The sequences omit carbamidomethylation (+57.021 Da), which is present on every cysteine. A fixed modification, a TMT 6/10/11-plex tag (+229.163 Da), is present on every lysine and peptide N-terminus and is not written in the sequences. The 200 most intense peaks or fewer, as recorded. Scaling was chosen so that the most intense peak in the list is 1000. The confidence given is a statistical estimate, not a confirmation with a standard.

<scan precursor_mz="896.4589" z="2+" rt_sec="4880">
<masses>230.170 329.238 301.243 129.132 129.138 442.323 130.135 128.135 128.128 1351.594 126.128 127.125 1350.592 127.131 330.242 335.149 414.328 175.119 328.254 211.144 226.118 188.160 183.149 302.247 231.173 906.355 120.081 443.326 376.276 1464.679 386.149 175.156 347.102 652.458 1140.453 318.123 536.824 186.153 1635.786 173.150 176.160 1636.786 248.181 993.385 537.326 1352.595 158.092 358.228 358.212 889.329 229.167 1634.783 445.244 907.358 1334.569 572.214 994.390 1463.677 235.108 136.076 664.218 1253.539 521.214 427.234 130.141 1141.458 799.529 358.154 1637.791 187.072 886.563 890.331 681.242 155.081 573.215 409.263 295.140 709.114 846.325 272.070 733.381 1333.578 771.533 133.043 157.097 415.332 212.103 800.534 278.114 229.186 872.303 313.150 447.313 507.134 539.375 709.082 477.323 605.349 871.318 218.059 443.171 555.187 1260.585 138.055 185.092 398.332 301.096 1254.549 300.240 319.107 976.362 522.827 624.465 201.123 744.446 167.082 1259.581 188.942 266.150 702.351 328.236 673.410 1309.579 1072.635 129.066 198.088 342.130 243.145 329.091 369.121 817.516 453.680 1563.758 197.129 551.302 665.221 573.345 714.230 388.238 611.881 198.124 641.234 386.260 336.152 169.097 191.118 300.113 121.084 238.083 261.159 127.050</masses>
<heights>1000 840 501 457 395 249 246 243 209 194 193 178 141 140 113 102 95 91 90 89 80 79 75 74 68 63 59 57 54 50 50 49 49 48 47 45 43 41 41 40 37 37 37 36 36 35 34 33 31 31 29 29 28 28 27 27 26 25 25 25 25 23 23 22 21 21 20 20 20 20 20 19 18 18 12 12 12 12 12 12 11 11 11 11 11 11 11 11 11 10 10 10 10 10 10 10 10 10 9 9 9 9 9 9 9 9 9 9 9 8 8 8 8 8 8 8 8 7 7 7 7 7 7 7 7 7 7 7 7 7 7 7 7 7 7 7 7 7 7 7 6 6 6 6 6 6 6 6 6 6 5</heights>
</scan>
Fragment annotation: [(120.081, "imm(F)"), (121.084, "imm(F)+i"), (126.128, "reporter ion"), (127.125, "reporter ion"), (127.131, "reporter ion"), (128.128, "reporter ion"), (128.135, "reporter ion"), (129.132, "reporter ion"), (129.138, "reporter ion"), (130.135, "reporter ion"), (130.141, "reporter ion"), (133.043, "imm(C(cam))"), (157.097, "SP-28 internal"), (158.092, "y1-17"), (167.082, "SP-18 internal"), (175.119, "y1"), (183.149, "IP-28 internal"), (185.092, "SP internal"), (187.072, "GE internal"), (198.124, "PQ-28 internal"), (211.144, "IP internal"), (218.059, "CG internal"), (226.118, "PQ internal"), (230.170, "intact tag"), (231.173, "intact tag+i"), (235.108, "FS internal"), (261.159, "LF internal"), (295.140, "SPQ-18 internal"), (301.243, "a1"), (302.247, "a1+i"), (313.150, "SPQ internal"), (318.123, "y2-17"), (329.091, "CGE-18 internal"), (329.238, "b1"), (330.242, "b1+i"), (335.149, "y2"), (336.152, "y2+i"), (347.102, "CGE internal"), (358.212, "PLF internal"), (386.149, "PQC internal"), (414.328, "a2"), (415.332, "a2+i"), (442.323, "b2"), (443.171, "PQCG internal"), (443.326, "b2+i"), (445.244, "PLFS internal"), (453.680, "y7^2"), (507.134, "CGEC internal"), (521.214, "y4"), (539.375, "b3"), (572.214, "PQCGE internal"), (573.215, "PQCGE internal+i"), (624.465, "a4"), (652.458, "b4"), (664.218, "y5-17"), (665.221, "y5-17+i"), (681.242, "y5"), (771.533, "a5"), (799.529, "b5"), (800.534, "b5+i"), (886.563, "b6"), (889.329, "y7-17"), (890.331, "y7-17+i"), (906.355, "y7"), (907.358, "y7+i"), (976.362, "y8-17"), (993.385, "y8"), (994.390, "y8+i"), (1140.453, "y9"), (1141.458, "y9+i"), (1253.539, "y10"), (1254.549, "y10+i"), (1350.592, "y11"), (1351.594, "y11+i"), (1352.595, "y11+2i"), (1463.677, "y12")]
Possible sequences:
- VIPLFSPQCGECR, confident
Chemical formula: C75[13C]4H127N20[15N]O22S2 | Mass error: +1.2 ppm | Backbone bonds with an ion: 10 of 12 | Species: Mus musculus | Measured neutral mass: 1790.903 Da | Residues whose order the peaks leave open: P7-Q8, G10-E11

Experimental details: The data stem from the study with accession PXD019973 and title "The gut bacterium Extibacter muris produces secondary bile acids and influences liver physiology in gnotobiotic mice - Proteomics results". Source species: Mus musculus. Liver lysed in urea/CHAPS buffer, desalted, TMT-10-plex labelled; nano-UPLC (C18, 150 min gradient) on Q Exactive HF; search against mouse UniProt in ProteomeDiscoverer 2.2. The sample: material: liver. Protein cleavage by trypsin. The spectra were recorded on Q Exactive HF.